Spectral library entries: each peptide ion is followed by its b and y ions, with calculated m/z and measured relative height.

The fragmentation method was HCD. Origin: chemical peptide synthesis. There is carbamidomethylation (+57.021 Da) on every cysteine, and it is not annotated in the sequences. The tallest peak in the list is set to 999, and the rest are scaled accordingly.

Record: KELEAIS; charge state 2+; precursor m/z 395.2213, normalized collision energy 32
106.050: 999 y1
219.134: 60 y2
258.145: 200 b2
371.229: 200 b3
500.271: 190 b4
571.309: 879 b5
684.393: 90 b6

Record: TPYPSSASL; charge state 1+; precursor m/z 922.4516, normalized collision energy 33
199.108: 200 b2
219.134: 130 y2
290.171: 20 y3
362.171: 250 b3
377.203: 50 y4
459.224: 90 b4
464.235: 40 y5
546.256: 60 b5
561.288: 999 y6
633.288: 30 b6
704.325: 50 b7
724.351: 170 y7
791.357: 30 b8
821.404: 70 y8

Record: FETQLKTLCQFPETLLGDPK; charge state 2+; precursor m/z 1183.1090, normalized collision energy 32
147.113: 70 y1
244.166: 999 y2
277.118: 150 b2
359.193: 10 y3
378.166: 50 b3
416.214: 100 y4
506.225: 90 b4
529.298: 80 y5
619.309: 100 b5
642.382: 30 y6
743.430: 50 y7
747.404: 30 b6
848.451: 90 b7
873.958: 30 y15^2
930.500: 20 y16^2
961.535: 50 b8
969.525: 180 y9
1045.054: 20 y18^2
1116.594: 60 y10
1121.566: 30 b9
1244.652: 20 y11
1249.625: 30 b10
1396.693: 70 b11
1404.683: 60 y12
1517.767: 50 y13
1618.815: 70 y14
1746.909: 20 y15

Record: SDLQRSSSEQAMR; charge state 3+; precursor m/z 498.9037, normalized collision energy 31
175.119: 130 y1
203.066: 240 b2
300.659: 30 b5^2
306.159: 100 y2
316.150: 40 b3
361.169: 20 y6^2
377.197: 270 y3
505.255: 340 y4
526.251: 170 y9^2
590.280: 609 y10^2
595.276: 10 b11^2
600.310: 30 b5
634.298: 130 y5
646.822: 999 y11^2
687.342: 40 b6
704.336: 250 y12^2
721.330: 120 y6
774.374: 60 b7
808.362: 30 y7
861.406: 40 b8
895.394: 30 y8
990.449: 50 b9

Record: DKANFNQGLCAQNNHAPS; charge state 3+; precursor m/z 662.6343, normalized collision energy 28
106.050: 40 y1
203.103: 999 y2
244.129: 140 b2
274.140: 80 y3
315.166: 60 b3
320.146: 20 y6^2
345.664: 110 b6^2
384.175: 90 y7^2
409.693: 230 b7^2
411.199: 150 y4
419.694: 120 y8^2
429.209: 190 b4
438.204: 569 b8^2
494.746: 120 b9^2
499.709: 430 y9^2
525.242: 150 y5
556.251: 100 y10^2
574.761: 90 b10^2
576.278: 230 b5
584.762: 40 y11^2
610.280: 70 b11^2
639.284: 390 y6
648.791: 50 y12^2
674.309: 60 b12^2
690.321: 160 b6
705.813: 40 y13^2
767.343: 330 y7
788.352: 50 b14^2
818.379: 140 b7
838.380: 679 y8
856.882: 130 b15^2
875.401: 729 b8
892.400: 300 b16^2
988.485: 380 b9
998.411: 759 y9
1111.495: 60 y10
1148.515: 60 b10
1168.516: 100 y11
1219.552: 30 b11

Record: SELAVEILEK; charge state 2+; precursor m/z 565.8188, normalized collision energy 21
147.113: 50 y1
217.082: 310 b2
276.155: 40 y2
330.166: 599 b3
389.239: 40 y3
401.203: 240 b4
457.781: 270 y8^2
502.324: 50 y4
522.303: 40 y9^2
631.366: 440 y5
730.435: 509 y6
742.398: 50 b7
801.472: 999 y7
914.556: 340 y8
984.525: 30 b9

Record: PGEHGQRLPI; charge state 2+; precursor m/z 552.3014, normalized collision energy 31
132.102: 60 y1
155.081: 120 b2
229.155: 999 y2
284.124: 310 b3
342.239: 100 y3
381.686: 230 b7^2
410.743: 859 y7^2
421.183: 270 b4
438.228: 619 b8^2
475.264: 160 y8^2
478.204: 90 b5
486.754: 290 b9^2
498.340: 130 y4
503.775: 609 y9^2
626.398: 140 y5
683.420: 919 y6
762.364: 190 b7
820.479: 440 y7
875.448: 460 b8
949.521: 70 y8
1006.543: 210 y9

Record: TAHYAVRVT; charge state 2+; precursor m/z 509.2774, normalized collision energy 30
110.071: 220 imm(H)
120.066: 50 y1
173.092: 30 b2
310.151: 290 b3
375.235: 30 y3
400.214: 60 b7^2
423.235: 999 y7^2
449.748: 40 b8^2
458.754: 120 y8^2
473.214: 40 b4
474.303: 60 y4
544.251: 20 b5
545.341: 300 y5
708.404: 500 y6
799.421: 20 b7
845.463: 80 y7

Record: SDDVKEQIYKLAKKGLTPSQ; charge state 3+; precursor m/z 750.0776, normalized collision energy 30
147.076: 549 y1
203.066: 120 b2
234.108: 240 y2
318.093: 589 b3
331.161: 999 y3
401.682: 10 b7^2
417.162: 130 b4
432.209: 140 y4
521.816: 60 y10^2
545.257: 10 b5
585.864: 60 y11^2
602.314: 20 y6
603.804: 10 b10^2
660.346: 90 b11^2
667.396: 60 y12^2
674.299: 80 b6
695.864: 40 b12^2
723.938: 20 y13^2
730.409: 90 y7
759.912: 50 b13^2
787.967: 50 y14^2
802.358: 120 b7
823.959: 40 b14^2
852.488: 180 y15^2
858.504: 130 y8
909.012: 90 b16^2
915.442: 140 b8
916.536: 220 y16^2
929.541: 170 y9
959.536: 420 b17^2
966.070: 50 y17^2
1008.062: 10 b18^2
1023.583: 60 y18^2
1042.625: 150 y10
1051.578: 110 b19^2
1078.505: 100 b9
1170.720: 40 y11
1206.600: 30 b10
1319.684: 20 b11
1333.784: 20 y12
1390.721: 20 b12

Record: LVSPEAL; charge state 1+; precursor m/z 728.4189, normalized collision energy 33
132.102: 80 y1
203.139: 60 y2
213.160: 140 b2
300.192: 90 b3
332.182: 60 y3
429.234: 999 y4
516.266: 350 y5
526.287: 40 b5
597.324: 70 b6

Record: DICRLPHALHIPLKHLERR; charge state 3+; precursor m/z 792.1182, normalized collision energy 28
175.119: 666 y1
524.822: 666 y8^2
607.317: 999 b10^2
663.859: 333 b11^2
859.010: 333 y14^2
1048.637: 333 y8
1100.618: 666 b18^2

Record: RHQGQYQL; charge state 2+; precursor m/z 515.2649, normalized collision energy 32
132.102: 120 y1
240.127: 50 b4^2
260.160: 60 y2
294.167: 280 b2
304.157: 709 b5^2
385.688: 440 b6^2
422.226: 240 b3
423.224: 60 y3
449.718: 340 b7^2
479.247: 180 b4
607.306: 999 b5
608.304: 200 y5
770.369: 689 b6
898.428: 150 b7